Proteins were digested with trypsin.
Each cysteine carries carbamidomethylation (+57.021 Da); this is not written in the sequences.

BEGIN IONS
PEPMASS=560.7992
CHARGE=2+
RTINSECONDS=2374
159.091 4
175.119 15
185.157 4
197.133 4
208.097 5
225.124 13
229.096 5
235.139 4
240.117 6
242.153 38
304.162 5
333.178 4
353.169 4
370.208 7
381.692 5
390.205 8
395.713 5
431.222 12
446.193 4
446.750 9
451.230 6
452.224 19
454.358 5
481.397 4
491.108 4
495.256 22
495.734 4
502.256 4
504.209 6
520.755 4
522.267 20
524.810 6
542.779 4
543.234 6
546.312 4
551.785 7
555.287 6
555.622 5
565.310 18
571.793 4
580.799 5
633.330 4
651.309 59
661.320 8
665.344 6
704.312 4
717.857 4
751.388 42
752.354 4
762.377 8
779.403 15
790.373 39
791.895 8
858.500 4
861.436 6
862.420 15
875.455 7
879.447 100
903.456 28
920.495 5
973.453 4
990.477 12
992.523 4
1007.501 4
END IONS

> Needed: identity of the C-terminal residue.
Arginine, R.

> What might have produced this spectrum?
LQQWINYR, near certain

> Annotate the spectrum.
879.447 y6 | 751.388 y5 | 242.153 b2 | 452.224 y3 | 565.310 y4 | 862.420 y6-NH3 | 175.119 y1 | 225.124 b2-NH3 | 990.477 y7-NH3 | 370.208 b3 | 1007.501 y7 | 159.091 W immonium
Probably co-isolated: VFREEELKEAFER/3 at m/z 561.29, with 304.162 y2 | 451.230 y3 | 522.267 y4 | 651.309 y5 | 779.403 y6 | 790.373 b6 | 903.456 b7